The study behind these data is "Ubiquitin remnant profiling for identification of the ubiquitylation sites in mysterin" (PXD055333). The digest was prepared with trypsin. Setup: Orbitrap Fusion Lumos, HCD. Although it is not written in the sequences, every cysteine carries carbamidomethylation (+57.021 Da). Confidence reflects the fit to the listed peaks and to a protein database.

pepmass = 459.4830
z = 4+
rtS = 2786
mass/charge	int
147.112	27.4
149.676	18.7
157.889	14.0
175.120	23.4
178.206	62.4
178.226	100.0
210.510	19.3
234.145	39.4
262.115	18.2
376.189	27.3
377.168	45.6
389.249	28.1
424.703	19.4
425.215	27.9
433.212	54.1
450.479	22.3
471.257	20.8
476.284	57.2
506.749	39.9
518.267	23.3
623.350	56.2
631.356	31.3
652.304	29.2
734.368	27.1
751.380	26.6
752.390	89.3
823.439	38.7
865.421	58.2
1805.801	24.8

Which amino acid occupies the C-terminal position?
That is lysine (K).

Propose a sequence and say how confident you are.
1. KHPDSSVNFAEFSK[GG]K [very high, 99%]

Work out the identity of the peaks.
147.112 [y1], 389.249 [y2], 476.284 [y3], 623.350 [y4], 752.390 [y5], 823.439 [y6], 652.304 [b6], 751.380 [b7], 376.189 [b7²⁺], 865.421 [b8], 433.212 [b8²⁺], 506.749 [b9²⁺], 424.703 [b8-NH3²⁺]

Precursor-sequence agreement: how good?
Error in ppm: +1.1 (calculated m/z 459.4825).

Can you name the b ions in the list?
b6, b7, b8 and b9.